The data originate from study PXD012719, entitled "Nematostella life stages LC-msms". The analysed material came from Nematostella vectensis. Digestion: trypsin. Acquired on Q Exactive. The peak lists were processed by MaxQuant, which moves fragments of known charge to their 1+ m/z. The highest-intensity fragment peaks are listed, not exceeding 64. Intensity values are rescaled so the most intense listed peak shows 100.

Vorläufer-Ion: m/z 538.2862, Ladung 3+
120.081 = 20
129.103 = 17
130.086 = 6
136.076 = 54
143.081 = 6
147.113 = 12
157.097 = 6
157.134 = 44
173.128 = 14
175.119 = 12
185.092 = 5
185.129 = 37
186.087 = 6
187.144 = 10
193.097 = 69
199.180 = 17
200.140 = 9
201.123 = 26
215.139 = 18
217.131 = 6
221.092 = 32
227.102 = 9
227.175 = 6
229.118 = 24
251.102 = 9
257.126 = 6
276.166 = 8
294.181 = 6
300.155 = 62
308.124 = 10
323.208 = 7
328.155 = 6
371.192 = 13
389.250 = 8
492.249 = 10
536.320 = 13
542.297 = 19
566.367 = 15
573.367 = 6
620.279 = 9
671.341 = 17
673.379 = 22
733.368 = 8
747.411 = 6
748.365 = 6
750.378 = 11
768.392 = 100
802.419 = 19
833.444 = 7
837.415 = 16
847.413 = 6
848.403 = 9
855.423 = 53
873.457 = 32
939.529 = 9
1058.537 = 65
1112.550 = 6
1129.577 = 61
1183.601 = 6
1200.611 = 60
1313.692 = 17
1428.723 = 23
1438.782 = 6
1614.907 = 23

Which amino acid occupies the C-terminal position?
R = arginine.

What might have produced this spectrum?
1) LADLAAGQAEHFLTR, 99%

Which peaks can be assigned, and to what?
175.119 y1 | 276.166 y2 | 389.250 y3 | 536.320 y4 | 673.379 y5 | 802.419 y6 | 873.457 y7 | 1058.537 y9 | 1129.577 y10 | 1200.611 y11 | 1313.692 y12 | 1428.723 y13 | 750.378 y14(2+) | 185.129 b2 | 300.155 b3 | 1112.550 y10-NH3 | 157.134 a2 | 143.081 internal AA | 186.087 internal GQ | 187.144 internal LT-CO | 201.123 internal DL-CO | 215.139 internal LT | 229.118 internal DL | 257.126 internal AGQ | 371.192 internal ADLA | 120.081 F immonium

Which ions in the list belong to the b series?
b2 and b3.

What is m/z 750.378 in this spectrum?
That's y14(2+) at m/z 750.378, in other words the last 14 residues (ADLAAGQAEHFLTR), charge 2+.

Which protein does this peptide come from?
Tudor domain-containing protein (NEMVEDRAFT_v1g245679, A7SJJ0), residues 2740 to 2754.